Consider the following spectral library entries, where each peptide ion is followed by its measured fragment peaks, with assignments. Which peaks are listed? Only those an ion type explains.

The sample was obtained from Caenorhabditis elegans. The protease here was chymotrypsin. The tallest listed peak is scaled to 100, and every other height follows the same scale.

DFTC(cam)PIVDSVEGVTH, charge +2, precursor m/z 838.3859
BEGIN PEAKS
156.077 -> I=43 (y1),
183.149 -> I=33 (internal PI-CO),
211.144 -> I=29 (internal PI),
235.108 -> I=100 (a2),
239.114 -> I=17 (y2-H2O),
257.125 -> I=58 (y2),
263.103 -> I=62 (b2),
346.141 -> I=57 (b3-H2O),
371.176 -> I=27 (internal C(cam)PI),
413.215 -> I=37 (y4),
425.241 -> I=10 (internal PIVD),
506.170 -> I=10 (b4-H2O),
542.258 -> I=26 (y5),
728.361 -> I=15 (y7),
843.388 -> I=24 (y8),
942.456 -> I=28 (y9),
1055.535 -> I=14 (y10),
1152.591 -> I=43 (y11)
END PEAKS
Confidence in the match: almost certain

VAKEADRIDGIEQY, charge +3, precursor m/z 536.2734
BEGIN PEAKS
136.076 -> I=59 (Imm-Y),
143.118 -> I=21 (a2),
171.113 -> I=22 (b2),
182.081 -> I=77 (y1),
286.140 -> I=5 (internal IDG),
292.130 -> I=24 (y2-H2O),
293.114 -> I=67 (y2-NH3),
422.157 -> I=5 (y3-NH3),
770.415 -> I=8 (b7),
883.498 -> I=7 (b8),
970.533 -> I=31 (a9),
980.516 -> I=7 (b9-H2O),
998.529 -> I=22 (b9),
1027.552 -> I=11 (a10),
1055.550 -> I=80 (b10),
1140.640 -> I=100 (a11),
1150.623 -> I=5 (b11-H2O),
1168.633 -> I=32 (b11),
1269.682 -> I=9 (a12),
1297.677 -> I=29 (b12)
END PEAKS
Confidence in the match: almost certain